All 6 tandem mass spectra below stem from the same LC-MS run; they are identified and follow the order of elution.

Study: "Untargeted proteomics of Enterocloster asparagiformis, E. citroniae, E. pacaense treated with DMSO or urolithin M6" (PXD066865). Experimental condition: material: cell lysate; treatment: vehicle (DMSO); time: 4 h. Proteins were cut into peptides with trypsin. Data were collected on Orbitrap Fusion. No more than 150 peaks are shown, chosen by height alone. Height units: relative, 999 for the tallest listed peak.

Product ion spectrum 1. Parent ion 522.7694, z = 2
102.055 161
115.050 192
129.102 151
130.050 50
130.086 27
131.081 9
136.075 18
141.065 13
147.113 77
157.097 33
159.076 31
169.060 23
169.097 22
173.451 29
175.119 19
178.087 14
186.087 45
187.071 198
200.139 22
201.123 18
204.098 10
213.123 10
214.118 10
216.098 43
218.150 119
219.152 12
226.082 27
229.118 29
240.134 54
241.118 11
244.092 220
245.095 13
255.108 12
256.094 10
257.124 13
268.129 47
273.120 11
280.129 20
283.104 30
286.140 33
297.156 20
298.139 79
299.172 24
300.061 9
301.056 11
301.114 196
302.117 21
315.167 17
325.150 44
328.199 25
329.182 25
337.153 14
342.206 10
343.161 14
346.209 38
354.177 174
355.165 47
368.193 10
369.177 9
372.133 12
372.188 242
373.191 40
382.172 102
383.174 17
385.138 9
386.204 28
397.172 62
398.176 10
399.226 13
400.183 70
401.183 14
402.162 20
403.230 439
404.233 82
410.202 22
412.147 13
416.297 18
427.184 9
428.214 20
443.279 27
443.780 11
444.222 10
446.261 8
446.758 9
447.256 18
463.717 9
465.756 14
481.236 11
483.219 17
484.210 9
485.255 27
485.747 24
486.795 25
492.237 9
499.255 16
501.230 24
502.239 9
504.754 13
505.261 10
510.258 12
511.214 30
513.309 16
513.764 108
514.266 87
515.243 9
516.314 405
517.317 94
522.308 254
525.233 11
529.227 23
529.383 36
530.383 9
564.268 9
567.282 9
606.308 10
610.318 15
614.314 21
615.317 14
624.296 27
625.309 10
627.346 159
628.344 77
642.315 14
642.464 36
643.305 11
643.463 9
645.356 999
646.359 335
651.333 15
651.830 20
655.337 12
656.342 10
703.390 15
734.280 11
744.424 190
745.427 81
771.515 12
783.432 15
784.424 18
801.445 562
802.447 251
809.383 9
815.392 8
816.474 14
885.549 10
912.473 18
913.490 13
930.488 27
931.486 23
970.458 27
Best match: GGEGVELGQAK [99%]
Ions assigned:
y1: 147.11
y2: 218.15
y3: 346.21
y4: 403.23
y5: 516.31
y6: 645.36
y7: 744.42
y8: 801.45
y9: 930.49
b2: 115.05
b3: 244.09
b4: 301.11
b5: 400.18
b6: 529.23
b7: 642.32
y1-H2O: 129.10
y1-NH3: 130.09
y2-H2O: 200.14
y2-NH3: 201.12
y3-H2O: 328.20
y3-NH3: 329.18
y4-NH3: 386.20
y6-H2O: 627.35
y8-H2O: 783.43
y8-NH3: 784.42
y9-H2O: 912.47
y10-H2O^2+: 485.26
y10-NH3^2+: 485.75
b3-H2O: 226.08
b4-H2O: 283.10
b5-H2O: 382.17
b6-H2O: 511.21
b7-H2O: 624.30
b9-H2O: 809.38
a3: 216.10
a4: 273.12
a5: 372.19
a6: 501.23
a7: 614.31
p-H2O^2+: 513.76
int. GV: 157.10
int. GE-CO: 159.08
int. GE-H2O: 169.06
int. GQ: 186.09
int. GE: 187.07
int. VE: 229.12
int. GQA: 257.12
int. EGV-H2O: 268.13
int. EGV: 286.14
int. LGQ: 299.17
int. GEGV: 343.16
int. GVEL: 399.23
int. ELGQ: 428.21
imm E: 102.06
y2 M+1: 219.15
b3 M+1: 245.10
b4 M+1: 302.12
a5 M+1: 373.19
b5-H2O M+1: 383.17
b5 M+1: 401.18
y4 M+1: 404.23
p-H2O^2+ M+1: 514.27
y5 M+1: 517.32
a7 M+1: 615.32
y6-H2O M+1: 628.34
y6 M+1: 646.36
y7 M+1: 745.43
y8 M+1: 802.45
y9 M+1: 931.49

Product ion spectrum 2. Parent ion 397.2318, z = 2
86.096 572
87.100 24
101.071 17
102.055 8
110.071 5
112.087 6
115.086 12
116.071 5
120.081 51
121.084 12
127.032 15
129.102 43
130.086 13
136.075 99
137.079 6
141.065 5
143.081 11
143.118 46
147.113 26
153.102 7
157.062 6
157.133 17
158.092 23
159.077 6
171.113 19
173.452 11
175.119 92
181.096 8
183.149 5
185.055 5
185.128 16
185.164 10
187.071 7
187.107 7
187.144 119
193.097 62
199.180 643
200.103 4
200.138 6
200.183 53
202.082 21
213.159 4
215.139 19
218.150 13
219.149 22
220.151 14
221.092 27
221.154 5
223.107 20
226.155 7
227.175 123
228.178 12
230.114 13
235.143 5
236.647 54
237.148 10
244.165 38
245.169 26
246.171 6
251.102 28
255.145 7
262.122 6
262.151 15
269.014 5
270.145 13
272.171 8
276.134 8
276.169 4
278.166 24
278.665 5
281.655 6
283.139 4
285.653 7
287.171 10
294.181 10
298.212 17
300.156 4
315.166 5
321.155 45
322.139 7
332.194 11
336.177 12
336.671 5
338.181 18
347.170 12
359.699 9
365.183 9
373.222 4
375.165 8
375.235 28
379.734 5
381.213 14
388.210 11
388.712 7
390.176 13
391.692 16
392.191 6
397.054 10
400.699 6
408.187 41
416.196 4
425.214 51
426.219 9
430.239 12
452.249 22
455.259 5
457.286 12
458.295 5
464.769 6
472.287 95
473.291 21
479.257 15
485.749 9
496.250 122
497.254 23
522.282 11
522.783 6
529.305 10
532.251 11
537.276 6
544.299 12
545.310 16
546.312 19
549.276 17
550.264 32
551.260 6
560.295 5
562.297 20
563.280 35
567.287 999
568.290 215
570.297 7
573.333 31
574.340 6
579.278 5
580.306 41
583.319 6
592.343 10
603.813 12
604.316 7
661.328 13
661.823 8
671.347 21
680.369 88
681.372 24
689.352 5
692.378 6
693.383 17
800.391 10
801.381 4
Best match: LIAASYR [99%]
Ions assigned:
y1: 175.12
y2: 338.18
y3: 425.21
y4: 496.25
y5: 567.29
y6: 680.37
b2: 227.18
b3: 298.21
y1-NH3: 158.09
y2-NH3: 321.16
y3-NH3: 408.19
y5-H2O: 549.28
y5-NH3: 550.26
a2: 199.18
int. AA-CO: 115.09
int. AS-H2O: 141.07
int. AA: 143.08
int. IA-CO: 157.13
int. AS: 159.08
int. IA: 185.13
int. SY-CO: 223.11
int. AAS: 230.11
int. SY: 251.10
int. ASY: 322.14
imm L/I: 86.10
imm R-NH3: 112.09
imm Y: 136.08
imm L/I M+1: 87.10
imm Y M+1: 137.08
a2 M+1: 200.18
b2 M+1: 228.18
y3 M+1: 426.22
y4 M+1: 497.25
y5 M+1: 568.29
y6 M+1: 681.37

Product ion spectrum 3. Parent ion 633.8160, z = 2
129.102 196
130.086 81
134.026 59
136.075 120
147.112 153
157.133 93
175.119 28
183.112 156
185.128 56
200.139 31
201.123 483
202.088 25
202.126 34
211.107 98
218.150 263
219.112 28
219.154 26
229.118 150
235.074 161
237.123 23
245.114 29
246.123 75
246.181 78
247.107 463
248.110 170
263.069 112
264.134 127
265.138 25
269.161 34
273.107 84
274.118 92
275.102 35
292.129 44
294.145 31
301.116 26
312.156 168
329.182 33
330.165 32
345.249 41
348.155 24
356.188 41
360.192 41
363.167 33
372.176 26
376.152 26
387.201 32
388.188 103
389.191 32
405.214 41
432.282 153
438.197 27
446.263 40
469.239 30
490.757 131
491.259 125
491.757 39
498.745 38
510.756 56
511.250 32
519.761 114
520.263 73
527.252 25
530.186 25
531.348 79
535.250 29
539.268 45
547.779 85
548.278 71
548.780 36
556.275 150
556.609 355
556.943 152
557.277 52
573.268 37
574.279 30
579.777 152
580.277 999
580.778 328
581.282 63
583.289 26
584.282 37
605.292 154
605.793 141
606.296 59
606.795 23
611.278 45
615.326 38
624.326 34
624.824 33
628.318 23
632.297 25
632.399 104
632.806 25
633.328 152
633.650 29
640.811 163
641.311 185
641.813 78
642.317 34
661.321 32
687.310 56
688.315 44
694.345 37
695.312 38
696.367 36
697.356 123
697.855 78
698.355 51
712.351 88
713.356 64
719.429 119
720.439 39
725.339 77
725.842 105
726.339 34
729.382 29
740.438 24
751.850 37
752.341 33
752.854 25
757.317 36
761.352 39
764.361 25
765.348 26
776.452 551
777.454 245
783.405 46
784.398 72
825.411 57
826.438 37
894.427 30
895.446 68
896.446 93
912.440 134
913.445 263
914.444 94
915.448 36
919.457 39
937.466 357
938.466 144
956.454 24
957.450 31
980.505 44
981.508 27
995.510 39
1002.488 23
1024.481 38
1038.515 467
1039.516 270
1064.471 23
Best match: EVTC[+58.0055]GSTVSVVK [90%]
Ions assigned:
y1: 147.11
y2: 246.18
y3: 345.25
y4: 432.28
y5: 531.35
y7: 719.43
y8: 776.45
y9: 937.47
y9^2+: 469.24
y10: 1038.52
y10^2+: 519.76
b2: 229.12
b3: 330.17
y1-H2O: 129.10
y1-NH3: 130.09
y9-H2O: 919.46
y10-H2O^2+: 510.76
y10-NH3^2+: 511.25
b2-H2O: 211.11
b3-H2O: 312.16
b5-H2O: 530.19
a2: 201.12
a2 M+1: 202.13
y10^2+ M+1: 520.26
y7 M+1: 720.44
y8 M+1: 777.45
y9 M+1: 938.47
y10 M+1: 1039.52

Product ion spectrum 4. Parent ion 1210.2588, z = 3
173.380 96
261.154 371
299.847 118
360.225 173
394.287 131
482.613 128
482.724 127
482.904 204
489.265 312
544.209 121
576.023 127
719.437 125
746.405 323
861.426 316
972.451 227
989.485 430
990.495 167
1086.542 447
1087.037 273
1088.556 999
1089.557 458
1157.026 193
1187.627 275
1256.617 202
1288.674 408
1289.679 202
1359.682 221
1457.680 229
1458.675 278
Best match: ALGTGVDKDGNINSDPVGTNADGTATVVQDGSIEVGGK [90%]
Ions assigned:
y3: 261.15
y4: 360.23
y5: 489.27
y8: 746.41
y9: 861.43
y10: 989.49
y11: 1088.56
y12: 1187.63
y13: 1288.67
y23^2+: 1086.54
b15: 1457.68
y10-NH3: 972.45
y10 M+1: 990.50
y23^2+ M+1: 1087.04
y11 M+1: 1089.56
y13 M+1: 1289.68
b15 M+1: 1458.68

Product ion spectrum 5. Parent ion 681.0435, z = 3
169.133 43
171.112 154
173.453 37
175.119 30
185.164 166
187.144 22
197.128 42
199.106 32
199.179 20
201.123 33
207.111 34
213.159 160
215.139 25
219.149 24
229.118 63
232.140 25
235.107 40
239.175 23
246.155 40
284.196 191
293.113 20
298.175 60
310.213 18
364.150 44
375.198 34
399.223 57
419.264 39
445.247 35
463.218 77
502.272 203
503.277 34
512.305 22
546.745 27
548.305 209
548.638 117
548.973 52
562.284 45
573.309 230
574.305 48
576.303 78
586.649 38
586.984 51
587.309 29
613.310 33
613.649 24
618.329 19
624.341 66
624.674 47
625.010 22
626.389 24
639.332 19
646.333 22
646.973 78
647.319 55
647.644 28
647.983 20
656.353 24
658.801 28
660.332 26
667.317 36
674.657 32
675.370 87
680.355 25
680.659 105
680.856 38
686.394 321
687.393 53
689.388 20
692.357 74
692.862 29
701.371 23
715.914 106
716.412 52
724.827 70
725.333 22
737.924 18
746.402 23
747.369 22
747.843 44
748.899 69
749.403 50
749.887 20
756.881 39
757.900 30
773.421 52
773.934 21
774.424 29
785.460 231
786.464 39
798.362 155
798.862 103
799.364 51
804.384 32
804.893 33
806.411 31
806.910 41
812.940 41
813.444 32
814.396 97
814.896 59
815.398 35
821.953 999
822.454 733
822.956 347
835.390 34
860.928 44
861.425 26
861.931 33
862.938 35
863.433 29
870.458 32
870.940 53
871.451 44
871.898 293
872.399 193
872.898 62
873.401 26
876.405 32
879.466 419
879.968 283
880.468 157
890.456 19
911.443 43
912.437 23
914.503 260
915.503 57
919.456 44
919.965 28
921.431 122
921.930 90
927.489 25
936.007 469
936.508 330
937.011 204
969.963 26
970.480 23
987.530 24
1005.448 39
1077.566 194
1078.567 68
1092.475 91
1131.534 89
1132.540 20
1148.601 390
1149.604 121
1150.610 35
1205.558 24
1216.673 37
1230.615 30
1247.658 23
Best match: GILDPDTLTKEERAELIK [90%]
Ions assigned:
y3^2+: 187.14
y10: 1216.67
y12^2+: 715.91
y13^2+: 773.42
y14^2+: 821.95
y15^2+: 879.47
y15^3+: 586.65
y16^2+: 936.01
y16^3+: 624.34
b2: 171.11
b3: 284.20
b4: 399.22
y14-H2O^2+: 812.94
y15-H2O^2+: 870.46
y16-NH3^2+: 927.49
p-NH3^3+: 675.37
y15^3+ M+1: 586.98
y16^3+ M+1: 624.67
y16^3+ M+2: 625.01
y12^2+ M+1: 716.41
y14-H2O^2+ M+1: 813.44
y14^2+ M+1: 822.45
y14^2+ M+2: 822.96
y15^2+ M+1: 879.97
y15^2+ M+2: 880.47
y16^2+ M+1: 936.51
y16^2+ M+2: 937.01
Another precursor seems to contribute: IVAYEVIAGNVGR, 2+, precursor 680.88. Ions: y1 175.12, b2 213.16, y2 232.14, y5 502.27, y6 573.31, b5 576.30, y7 686.39, y8 785.46, y9 914.50, y10 1077.57, y11 1148.60

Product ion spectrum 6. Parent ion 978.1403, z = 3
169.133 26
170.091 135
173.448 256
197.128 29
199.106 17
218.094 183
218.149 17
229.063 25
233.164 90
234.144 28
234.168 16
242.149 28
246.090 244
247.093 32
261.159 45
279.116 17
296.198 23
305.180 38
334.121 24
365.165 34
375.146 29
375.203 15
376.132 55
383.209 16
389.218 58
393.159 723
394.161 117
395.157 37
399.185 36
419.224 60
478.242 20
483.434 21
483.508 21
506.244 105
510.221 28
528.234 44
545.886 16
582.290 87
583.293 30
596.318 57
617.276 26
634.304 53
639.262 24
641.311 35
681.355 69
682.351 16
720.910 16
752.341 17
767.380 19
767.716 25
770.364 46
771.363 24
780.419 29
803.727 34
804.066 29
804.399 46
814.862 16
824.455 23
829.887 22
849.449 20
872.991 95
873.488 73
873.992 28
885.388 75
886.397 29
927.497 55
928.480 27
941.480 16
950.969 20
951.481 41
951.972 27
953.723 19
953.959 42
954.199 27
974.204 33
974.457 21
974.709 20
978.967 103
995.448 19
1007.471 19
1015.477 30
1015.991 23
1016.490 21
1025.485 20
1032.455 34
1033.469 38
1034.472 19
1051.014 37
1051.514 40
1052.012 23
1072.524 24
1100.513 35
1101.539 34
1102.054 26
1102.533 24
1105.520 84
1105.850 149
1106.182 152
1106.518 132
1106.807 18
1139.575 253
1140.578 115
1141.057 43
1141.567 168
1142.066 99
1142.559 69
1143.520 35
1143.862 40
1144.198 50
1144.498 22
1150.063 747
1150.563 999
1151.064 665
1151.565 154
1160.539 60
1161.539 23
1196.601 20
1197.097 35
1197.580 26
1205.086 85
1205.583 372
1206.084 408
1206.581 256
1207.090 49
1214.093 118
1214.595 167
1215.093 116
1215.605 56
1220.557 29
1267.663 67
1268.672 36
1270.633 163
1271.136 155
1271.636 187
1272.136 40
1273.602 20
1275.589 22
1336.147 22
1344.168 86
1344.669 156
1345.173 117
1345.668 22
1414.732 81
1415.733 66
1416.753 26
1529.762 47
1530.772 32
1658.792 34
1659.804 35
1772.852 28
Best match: NMFIQPTAEELEDFKPDFVVYNASK [99%]
Ions assigned:
y2: 234.14
y3: 305.18
y4: 419.22
y5: 582.29
y6: 681.36
y7: 780.42
y8: 927.50
y10: 1139.58
y11: 1267.66
y12: 1414.73
y13: 1529.76
y14: 1658.79
y16^2+: 950.97
y17^2+: 1015.48
y18^2+: 1051.01
y19^2+: 1101.54
y20^2+: 1150.06
y21^2+: 1214.09
y22^2+: 1270.63
y23^2+: 1344.17
b2: 246.09
b3: 393.16
b4: 506.24
b5: 634.30
y9-NH3: 1025.49
y20-H2O^2+: 1141.06
y20-NH3^2+: 1141.57
y21-H2O^2+: 1205.09
y21-NH3^2+: 1205.58
b2-NH3: 229.06
b3-H2O: 375.15
b3-NH3: 376.13
b5-NH3: 617.28
b10-H2O: 1143.52
b10-NH3: 1144.50
a2: 218.09
a3: 365.17
int. PT: 199.11
int. FI-CO: 233.16
int. IQ: 242.15
int. FI: 261.16
int. MF: 279.12
int. FIQ: 389.22
int. PTAE: 399.19
int. PTAEEL: 641.31
int. FI-CO M+1: 234.17
b2 M+1: 247.09
b3 M+1: 394.16
y5 M+1: 583.29
y18^2+ M+1: 1051.51
y18^2+ M+2: 1052.01
y10 M+1: 1140.58
y20-NH3^2+ M+1: 1142.07
y20-NH3^2+ M+2: 1142.56
y20^2+ M+1: 1150.56
y20^2+ M+2: 1151.06
y20^2+ M+3: 1151.57
y21-NH3^2+ M+1: 1206.08
y21-NH3^2+ M+2: 1206.58
y21-NH3^2+ M+3: 1207.09
y21^2+ M+1: 1214.60
y21^2+ M+2: 1215.09
y21^2+ M+3: 1215.61
y11 M+1: 1268.67
y22^2+ M+1: 1271.14
y22^2+ M+2: 1271.64
y22^2+ M+3: 1272.14
y23^2+ M+1: 1344.67
y23^2+ M+2: 1345.17
y23^2+ M+3: 1345.67
y12 M+1: 1415.73
y13 M+1: 1530.77
y14 M+1: 1659.80